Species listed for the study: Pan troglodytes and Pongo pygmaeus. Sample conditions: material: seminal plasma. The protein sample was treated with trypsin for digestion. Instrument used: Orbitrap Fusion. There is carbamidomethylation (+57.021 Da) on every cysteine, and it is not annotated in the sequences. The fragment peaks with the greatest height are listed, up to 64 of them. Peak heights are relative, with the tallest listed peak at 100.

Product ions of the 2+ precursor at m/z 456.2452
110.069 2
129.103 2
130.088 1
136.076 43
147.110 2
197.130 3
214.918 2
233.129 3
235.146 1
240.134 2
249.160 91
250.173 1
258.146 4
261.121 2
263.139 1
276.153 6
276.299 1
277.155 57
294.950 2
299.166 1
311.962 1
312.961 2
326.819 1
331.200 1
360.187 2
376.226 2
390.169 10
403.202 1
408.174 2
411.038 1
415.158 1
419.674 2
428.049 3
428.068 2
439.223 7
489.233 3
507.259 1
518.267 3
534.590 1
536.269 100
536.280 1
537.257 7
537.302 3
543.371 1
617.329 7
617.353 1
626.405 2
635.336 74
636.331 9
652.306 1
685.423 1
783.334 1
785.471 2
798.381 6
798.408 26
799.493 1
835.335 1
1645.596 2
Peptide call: LYVPYEK
How sure: high
Competing matches: none
Modified residues: none; Calculated mass: 910.4800 Da; Error: -4.6 ppm; Explained intensity: 86%; Precursor neutral mass: 910.476 Da; Residues the ladder does not order: none
Matched peaks:
y4: 536.269
a2: 249.160
y5: 635.336
b2: 277.155
immonium Y: 136.076
y6: 798.408
b5: 636.331
y3: 439.223
y5-H2O: 617.329
y2: 276.153
y2-H2O: 258.146
int. VPYE: 489.233
y4-H2O: 518.267
int. PY-CO: 233.129
b3: 376.226
int. PY: 261.121
y1-H2O: 129.103
y1: 147.110
int. YVP: 360.187
y1-NH3: 130.088
int. YV: 263.139